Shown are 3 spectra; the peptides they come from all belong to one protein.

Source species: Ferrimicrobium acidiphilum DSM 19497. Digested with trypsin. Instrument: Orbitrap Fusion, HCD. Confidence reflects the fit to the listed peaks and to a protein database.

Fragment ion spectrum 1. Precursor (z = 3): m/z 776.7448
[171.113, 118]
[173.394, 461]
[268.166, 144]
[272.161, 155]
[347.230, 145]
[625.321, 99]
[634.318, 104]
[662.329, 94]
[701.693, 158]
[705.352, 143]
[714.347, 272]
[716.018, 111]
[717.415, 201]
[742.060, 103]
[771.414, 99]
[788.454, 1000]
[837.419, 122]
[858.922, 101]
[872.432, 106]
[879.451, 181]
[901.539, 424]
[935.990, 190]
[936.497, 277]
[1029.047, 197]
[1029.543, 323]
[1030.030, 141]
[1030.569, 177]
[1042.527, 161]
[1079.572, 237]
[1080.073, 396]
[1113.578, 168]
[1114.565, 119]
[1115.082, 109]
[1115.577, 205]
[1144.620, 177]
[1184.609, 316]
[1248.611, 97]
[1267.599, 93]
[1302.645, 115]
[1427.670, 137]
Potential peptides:
1. VATWLDRAEAANEIAQEISLK | very strong, 99%
Fragment assignments: {"y7": 788.45, "y8": 901.54, "y19++ 13C": 1080.07, "y18++ 13C": 1029.54, "b11": 1184.61, "y17++ 13C": 936.50, "b13++": 714.35, "y19++": 1079.57, "y20++ 13C": 1115.58, "y6": 717.42, "y18++": 1029.05, "y17++": 935.99, "y16++": 879.45, "y10": 1144.62, "y9": 1030.57, "b10": 1113.58, "b9": 1042.53, "b3": 272.16, "y3": 347.23, "b13-H2O++": 705.35, "b13": 1427.67, "b2": 171.11, "y20++": 1115.08, "y7-NH3": 771.41}

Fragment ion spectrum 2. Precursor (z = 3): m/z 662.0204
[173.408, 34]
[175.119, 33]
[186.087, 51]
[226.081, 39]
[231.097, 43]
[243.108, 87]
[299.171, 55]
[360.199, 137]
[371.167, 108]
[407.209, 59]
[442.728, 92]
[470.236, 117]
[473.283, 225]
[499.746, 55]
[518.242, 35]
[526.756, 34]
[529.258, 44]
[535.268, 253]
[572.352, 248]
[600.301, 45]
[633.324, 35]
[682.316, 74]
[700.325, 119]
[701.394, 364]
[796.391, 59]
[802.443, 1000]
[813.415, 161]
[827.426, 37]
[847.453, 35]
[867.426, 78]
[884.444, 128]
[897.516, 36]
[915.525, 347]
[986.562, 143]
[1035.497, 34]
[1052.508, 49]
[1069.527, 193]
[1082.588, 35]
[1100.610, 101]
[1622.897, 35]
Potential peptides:
1. NQQVTELANALTEVLNAR | very strong, 99%
Fragment assignments: {"y7": 802.44, "y6": 701.39, "y8": 915.53, "y5": 572.35, "y4": 473.28, "b10": 1069.53, "b7": 813.42, "y9": 986.56, "y3": 360.20, "b8": 884.44, "b6": 700.33, "b4": 470.24, "b3": 371.17, "y10": 1100.61, "b2": 243.11, "b8-NH3": 867.43, "b6-H2O": 682.32, "internal LAN": 299.17, "internal AN": 186.09, "b10-NH3": 1052.51, "internal TE": 231.10, "b2-NH3": 226.08, "y8-H2O": 897.52, "y10-H2O": 1082.59, "y1": 175.12}

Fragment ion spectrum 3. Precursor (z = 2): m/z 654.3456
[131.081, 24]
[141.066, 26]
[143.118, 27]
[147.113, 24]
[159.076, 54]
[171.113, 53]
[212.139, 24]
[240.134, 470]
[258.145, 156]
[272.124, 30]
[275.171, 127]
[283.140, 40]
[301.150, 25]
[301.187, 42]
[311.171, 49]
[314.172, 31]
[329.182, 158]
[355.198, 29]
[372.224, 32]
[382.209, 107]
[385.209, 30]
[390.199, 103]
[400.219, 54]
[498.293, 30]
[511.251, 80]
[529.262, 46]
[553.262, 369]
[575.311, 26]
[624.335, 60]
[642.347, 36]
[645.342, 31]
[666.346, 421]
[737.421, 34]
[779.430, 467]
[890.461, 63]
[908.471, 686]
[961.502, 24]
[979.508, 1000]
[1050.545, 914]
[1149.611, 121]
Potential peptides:
1. GTVAAELLYDGAK | very strong, 99%
Fragment assignments: {"y9": 979.51, "y10": 1050.55, "y8": 908.47, "b3-H2O": 240.13, "y7": 779.43, "y6": 666.35, "y5": 553.26, "b4": 329.18, "b3": 258.15, "y3": 275.17, "y11": 1149.61, "b5-H2O": 382.21, "y4": 390.20, "b6-H2O": 511.25, "y8-H2O": 890.46, "b7-H2O": 624.34, "b2": 159.08, "b5": 400.22, "internal VA": 171.11, "b4-H2O": 311.17, "b6": 529.26, "a4": 301.19, "b7": 642.35, "b8-H2O": 737.42, "a5": 372.22, "precursor-H2O++": 645.34, "internal AEL": 314.17, "internal AAEL": 385.21, "internal AAE": 272.12, "internal VA-CO": 143.12, "b2-H2O": 141.07, "y11++": 575.31, "a2": 131.08, "y9-H2O": 961.50, "y1": 147.11}

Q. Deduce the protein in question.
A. Uncharacterized protein (FEAC_02540, A0A0D8FYU5).

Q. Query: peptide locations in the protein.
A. GTVAAELLYDGAK (30-42), VATWLDRAEAANEIAQEISLK (241-261), NQQVTELANALTEVLNAR (276-293).

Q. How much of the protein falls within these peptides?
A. That is 52 of 439 residues, so 12%.